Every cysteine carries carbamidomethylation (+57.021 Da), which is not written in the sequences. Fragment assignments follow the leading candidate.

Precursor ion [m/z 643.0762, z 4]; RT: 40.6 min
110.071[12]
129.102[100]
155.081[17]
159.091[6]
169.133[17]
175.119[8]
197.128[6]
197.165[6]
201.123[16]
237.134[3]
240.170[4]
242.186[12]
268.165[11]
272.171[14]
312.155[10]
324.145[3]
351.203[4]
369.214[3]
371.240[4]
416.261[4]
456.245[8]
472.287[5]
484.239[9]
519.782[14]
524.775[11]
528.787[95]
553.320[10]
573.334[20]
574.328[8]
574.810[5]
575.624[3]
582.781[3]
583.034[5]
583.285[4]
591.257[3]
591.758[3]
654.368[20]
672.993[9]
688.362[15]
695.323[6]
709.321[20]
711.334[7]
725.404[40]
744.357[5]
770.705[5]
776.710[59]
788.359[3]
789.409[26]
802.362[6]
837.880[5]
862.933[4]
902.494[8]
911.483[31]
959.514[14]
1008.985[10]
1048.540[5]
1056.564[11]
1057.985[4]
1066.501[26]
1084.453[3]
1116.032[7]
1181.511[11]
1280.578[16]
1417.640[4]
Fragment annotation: 175.119 is y(1) +R; 416.261 is y(3) +QL; 553.320 is y(4) +H; 654.368 is y(5) +T; 725.404 is y(6) +A; 911.483 is y(7) +W; 456.245 is y(7)(2+); 1048.540 is y(8) +H; 524.775 is y(8)(2+); 862.933 is y(13)(2+); 575.624 is y(13)(3+); 1066.501 is y(16)(2+) +DYE; 711.334 is y(16)(3+); 1116.032 is y(17)(2+) +V; 744.357 is y(17)(3+); 776.710 is y(18)(3+) +P; 582.781 is y(18)(4+); 242.186 is b(2) +LK; 1008.985 is b(16)(2+); 672.993 is b(16)(3+); 1057.985 is y(16)-NH3(2+); 268.165 is b(5)-H2O(2+); 312.155 is PVD internal; 110.071 is H immonium; 159.091 is W immonium; 583.034 is y(18)(4+) 13C; 583.285 is y(18)(4+) 13C2
ID: LKPVDYEYREEVHWATHQLR
Posterior probability: 99%
Other contenders: none close
Modified residues: none
Calculated monoisotopic mass: 2568.2874 Da
Precursor error: -4.5 ppm
Share of listed intensity explained: 40%
Cleavages seen: 11 of 19
Source protein: Mitogen-activated protein kinase kinase kinase 14 (MAP3K14, Q99558)
Protein's organism: Homo sapiens

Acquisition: Sample origin: Homo sapiens. The digesting enzyme was trypsin. The technique used to fragment the peptides was HCD.